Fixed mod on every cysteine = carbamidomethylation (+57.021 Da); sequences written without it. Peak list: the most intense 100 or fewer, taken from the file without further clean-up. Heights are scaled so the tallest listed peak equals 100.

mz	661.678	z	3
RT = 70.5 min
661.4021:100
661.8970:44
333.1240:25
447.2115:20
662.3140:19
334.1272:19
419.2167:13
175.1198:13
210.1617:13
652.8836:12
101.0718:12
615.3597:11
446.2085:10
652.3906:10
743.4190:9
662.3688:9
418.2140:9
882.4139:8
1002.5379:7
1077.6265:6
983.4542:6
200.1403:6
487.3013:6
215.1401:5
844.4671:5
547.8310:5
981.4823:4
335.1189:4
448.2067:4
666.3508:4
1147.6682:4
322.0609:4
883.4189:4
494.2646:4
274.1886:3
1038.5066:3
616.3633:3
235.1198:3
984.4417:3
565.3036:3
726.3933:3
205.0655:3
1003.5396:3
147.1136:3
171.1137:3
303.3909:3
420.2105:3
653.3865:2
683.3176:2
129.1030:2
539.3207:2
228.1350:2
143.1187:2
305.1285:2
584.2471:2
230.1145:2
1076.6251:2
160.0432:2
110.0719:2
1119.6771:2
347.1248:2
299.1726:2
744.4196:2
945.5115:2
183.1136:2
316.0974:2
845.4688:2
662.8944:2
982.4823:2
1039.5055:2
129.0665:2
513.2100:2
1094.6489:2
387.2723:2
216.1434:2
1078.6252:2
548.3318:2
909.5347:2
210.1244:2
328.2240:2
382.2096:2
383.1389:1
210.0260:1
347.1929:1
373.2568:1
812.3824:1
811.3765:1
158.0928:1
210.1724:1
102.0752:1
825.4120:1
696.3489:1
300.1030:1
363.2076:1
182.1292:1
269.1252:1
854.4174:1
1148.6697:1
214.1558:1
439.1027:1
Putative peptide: VAQPHYDAVGTTQQNVVR [99%]
Modified residues: none | Elemental formula: C85H135N27O28 | Calculated monoisotopic mass: 1981.9970 Da | From protein: Uncharacterized protein (Dmel\CG8543, Q9VS75) | Neutral mass: 1982.012 Da | Order not shown by the fragments: V1-A2, P4-Y6
Peak annotations: 175.12 -> y1 | 101.07 -> imm Q | 615.36 -> y5 | 743.42 -> y6 | 882.41 -> b8 | 1002.54 -> y9 | 487.30 -> y4 | 844.47 -> y7 | 981.48 -> b9 | 883.42 -> b8 iso1 | 274.19 -> y2 | 1038.51 -> b10 | 616.36 -> y5 iso1 | 726.39 -> y6-NH3 | 1003.54 -> y9 iso1 | 171.11 -> b2 | 683.32 -> internal PHYDAV | 228.14 -> internal AVG | 143.12 -> a2 | 584.25 -> internal PHYDA | 110.07 -> imm H | 299.17 -> b3 | 744.42 -> y6 iso1 | 945.51 -> y8 | 845.47 -> y7 iso1 | 982.48 -> b9 iso1 | 1039.51 -> b10 iso1 | 513.21 -> internal PHYD | 373.26 -> y3 | 812.38 -> b7 iso1 | 811.38 -> b7 | 158.09 -> y1-NH3 | 102.08 -> imm Q iso1 | 696.35 -> b6 | 854.42 -> a8

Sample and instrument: The sample originates from Drosophila melanogaster. Protease: trypsin. Fragmentation method: HCD.